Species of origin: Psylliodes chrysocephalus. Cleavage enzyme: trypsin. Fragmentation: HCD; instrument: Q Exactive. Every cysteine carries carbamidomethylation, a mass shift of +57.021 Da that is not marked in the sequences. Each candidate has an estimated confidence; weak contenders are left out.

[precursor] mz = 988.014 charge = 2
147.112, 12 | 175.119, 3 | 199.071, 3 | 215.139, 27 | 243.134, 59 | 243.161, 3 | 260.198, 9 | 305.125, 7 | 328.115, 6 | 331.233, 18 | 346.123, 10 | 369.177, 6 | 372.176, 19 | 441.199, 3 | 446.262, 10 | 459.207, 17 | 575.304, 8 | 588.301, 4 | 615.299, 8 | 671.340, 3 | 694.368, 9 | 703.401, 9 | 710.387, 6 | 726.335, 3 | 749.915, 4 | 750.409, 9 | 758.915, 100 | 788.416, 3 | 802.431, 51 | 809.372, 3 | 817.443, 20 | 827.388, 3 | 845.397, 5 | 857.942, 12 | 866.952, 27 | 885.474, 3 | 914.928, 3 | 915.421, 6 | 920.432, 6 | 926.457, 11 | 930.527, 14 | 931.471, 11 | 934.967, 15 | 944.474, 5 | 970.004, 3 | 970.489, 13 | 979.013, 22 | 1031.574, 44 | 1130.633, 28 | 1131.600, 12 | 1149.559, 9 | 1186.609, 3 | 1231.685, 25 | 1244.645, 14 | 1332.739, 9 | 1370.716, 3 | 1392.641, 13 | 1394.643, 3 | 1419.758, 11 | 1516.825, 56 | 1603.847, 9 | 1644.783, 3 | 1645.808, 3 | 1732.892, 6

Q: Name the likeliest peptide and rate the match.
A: LEESPSTTVTLNKEDALK
Confidence in the match: near certain, 99%

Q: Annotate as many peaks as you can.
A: y1 = 147.112; y2 = 260.198; y3 = 331.233; y4 = 446.262; y5 = 575.304; y6 = 703.401; y7 = 817.443; y8 = 930.527; y9 = 1031.574; y10 = 1130.633; y11 = 1231.685; y12 = 1332.739; y13 = 1419.758; y13(2+) = 710.387; y14 = 1516.825; y14(2+) = 758.915; y15 = 1603.847; y15(2+) = 802.431; y16 = 1732.892; y16(2+) = 866.952; y17(2+) = 931.471; b2 = 243.134; b3 = 372.176; b4 = 459.207; b8 = 845.397; b15 = 1644.783; y14-H2O(2+) = 749.915; y14-NH3(2+) = 750.409; y16-H2O(2+) = 857.942; b4-H2O = 441.199; b7-H2O = 726.335; b8-H2O = 827.388; b9-H2O = 926.457; a2 = 215.139; parent-H2O(2+) = 979.013; internal EES-H2O = 328.115; internal EES = 346.123

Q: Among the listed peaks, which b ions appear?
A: b2, b3, b4, b8 and b15.

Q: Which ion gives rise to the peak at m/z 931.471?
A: The ion at m/z 931.471 is y17(2+), corresponding to the last 17 residues (EESPSTTVTLNKEDALK), charge 2+.

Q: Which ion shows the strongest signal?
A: The m/z 758.915 peak is y14(2+), meaning the last 14 residues (PSTTVTLNKEDALK), charge 2+.

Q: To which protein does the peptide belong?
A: Pyruvate dehydrogenase E1 component subunit alpha (PSYICH_LOCUS2013, A0A9P0CGI7), residues 45 to 62.